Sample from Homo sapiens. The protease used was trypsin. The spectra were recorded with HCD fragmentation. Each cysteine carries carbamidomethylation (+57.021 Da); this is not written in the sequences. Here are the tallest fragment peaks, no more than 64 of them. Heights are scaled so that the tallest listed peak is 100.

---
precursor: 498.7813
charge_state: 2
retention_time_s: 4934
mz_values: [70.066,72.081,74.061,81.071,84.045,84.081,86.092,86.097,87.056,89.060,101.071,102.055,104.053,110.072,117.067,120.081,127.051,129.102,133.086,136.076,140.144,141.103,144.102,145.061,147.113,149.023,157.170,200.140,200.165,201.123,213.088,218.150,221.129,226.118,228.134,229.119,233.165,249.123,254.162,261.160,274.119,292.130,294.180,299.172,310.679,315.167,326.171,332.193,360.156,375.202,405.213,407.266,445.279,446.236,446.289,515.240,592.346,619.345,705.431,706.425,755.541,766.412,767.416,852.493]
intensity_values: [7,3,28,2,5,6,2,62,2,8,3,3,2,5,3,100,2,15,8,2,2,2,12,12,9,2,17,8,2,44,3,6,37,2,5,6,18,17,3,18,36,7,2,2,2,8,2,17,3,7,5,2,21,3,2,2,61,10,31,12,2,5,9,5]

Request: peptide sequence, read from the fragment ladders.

Precursor m/z = 498.7813, charge = 2+, neutral mass = 995.548 Da.

y ladder (C-terminus first), start = water + proton (19.018):
y1 147.113: +128.095 = K
y2 218.150: +71.037 = A
y3 332.193: +114.043 = N
y4 445.279: +113.086 = L/I
y5 592.346: +147.067 = F
y6 705.431: +113.085 = L/I
y7 852.493: +147.062 = F
What is left from the last y ion to MH+: 144.06 = a mass that would fit G + S

Here is the b series, read from the N-terminus and starting from a proton (1.007):
b(n) 145.061: +144.054 = a mass that would fit G + S
b(n) 292.130: +147.069 = F
b(n) 405.213: +113.083 = L/I

Partial sequence: <gap 144.054>FLFLNAK. L stands for leucine or isoleucine, which have the same mass.

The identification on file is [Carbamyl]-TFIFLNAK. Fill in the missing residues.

144.054 = [Carbamyl]-T (calculated 144.053)
The whole peptide comes to 995.544 Da, against 995.548 measured.

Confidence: firm
Marked peaks:
147.113 y1 +K
218.150 y2 +A
332.193 y3 +N
445.279 y4 +L
592.346 y5 +F
705.431 y6 +I
852.493 y7 +F
145.061 b1 +[Carbamyl]-T
292.130 b2 +F
405.213 b3 +I
129.102 y1-H2O
200.140 y2-H2O
201.123 y2-NH3
315.167 y3-NH3
274.119 b2-H2O
117.067 a1
228.134 LN internal
233.165 FI-CO internal
261.160 FI internal
299.172 LNA internal
375.202 FLN internal
74.061 Imm-T
84.081 Imm-K-NH3
86.097 Imm-L/I
87.056 Imm-N
120.081 Imm-F